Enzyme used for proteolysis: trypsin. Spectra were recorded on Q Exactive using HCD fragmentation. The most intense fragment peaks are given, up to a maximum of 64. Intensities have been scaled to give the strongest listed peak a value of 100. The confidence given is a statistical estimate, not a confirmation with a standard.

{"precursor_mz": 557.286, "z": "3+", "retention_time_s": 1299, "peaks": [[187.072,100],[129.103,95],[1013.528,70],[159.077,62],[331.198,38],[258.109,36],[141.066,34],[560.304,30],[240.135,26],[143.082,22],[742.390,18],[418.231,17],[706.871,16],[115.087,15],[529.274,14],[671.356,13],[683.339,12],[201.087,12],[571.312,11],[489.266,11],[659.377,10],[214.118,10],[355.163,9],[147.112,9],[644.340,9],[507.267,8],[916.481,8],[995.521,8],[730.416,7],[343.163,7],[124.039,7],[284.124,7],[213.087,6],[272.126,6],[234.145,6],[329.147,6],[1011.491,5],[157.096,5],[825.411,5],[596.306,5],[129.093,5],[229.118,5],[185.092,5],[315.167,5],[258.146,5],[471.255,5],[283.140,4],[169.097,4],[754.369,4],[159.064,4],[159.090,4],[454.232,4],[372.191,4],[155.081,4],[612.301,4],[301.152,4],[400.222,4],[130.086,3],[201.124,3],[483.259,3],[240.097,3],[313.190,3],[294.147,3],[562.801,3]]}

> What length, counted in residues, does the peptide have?
18 residues long.

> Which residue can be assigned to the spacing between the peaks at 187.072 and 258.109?
A residue mass of 71.037, that of alanine (A), matches the observed gap of 71.037.

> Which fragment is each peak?
m/z 115.09: int. AA-CO
m/z 129.10: y1-H2O
m/z 130.09: y1-NH3
m/z 143.08: int. AA
m/z 147.11: y1
m/z 155.08: int. PG
m/z 157.10: y3-H2O 2+
m/z 159.08: a2
m/z 185.09: int. SP
m/z 187.07: b2
m/z 201.09: int. EA
m/z 214.12: int. AAA
m/z 234.15: y2
m/z 240.10: b3-H2O
m/z 240.14: int. EK-H2O
m/z 258.11: b3
m/z 258.15: int. EK
m/z 272.13: int. EAA
m/z 284.12: int. PGE
m/z 301.15: a4
m/z 313.19: y3-H2O
m/z 329.15: b4
m/z 331.20: y3
m/z 343.16: int. EAAA
m/z 355.16: int. PGEA
m/z 400.22: y4-H2O
m/z 418.23: y4
m/z 454.23: int. PGEAV
m/z 471.26: y5-H2O
m/z 489.27: y5
m/z 507.27: y11 2+
m/z 560.30: y6
m/z 562.80: y12-NH3 2+
m/z 571.31: y12 2+
m/z 659.38: y7
m/z 671.36: y14 2+
m/z 706.87: y15 2+
m/z 730.42: y8
m/z 742.39: y16 2+
m/z 754.37: b8
m/z 916.48: y10
m/z 995.52: y11-H2O
m/z 1011.49: b11
m/z 1013.53: y11

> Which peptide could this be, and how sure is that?
GEAAAEKPGEAVAASPSK (99%)

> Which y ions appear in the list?
y1, y2, y3, y4, y5, y6, y7, y8, y10, y11, y12, y14, y15 and y16.

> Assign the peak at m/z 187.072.
That peak, m/z 187.072, is b2: the first 2 residues (GE), charge 1+.

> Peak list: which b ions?
b2, b3, b4, b8 and b11.

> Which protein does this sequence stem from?
Myristoylated alanine-rich C-kinase substrate (MARCKS, P16527, Gallus gallus), residues 12 to 29.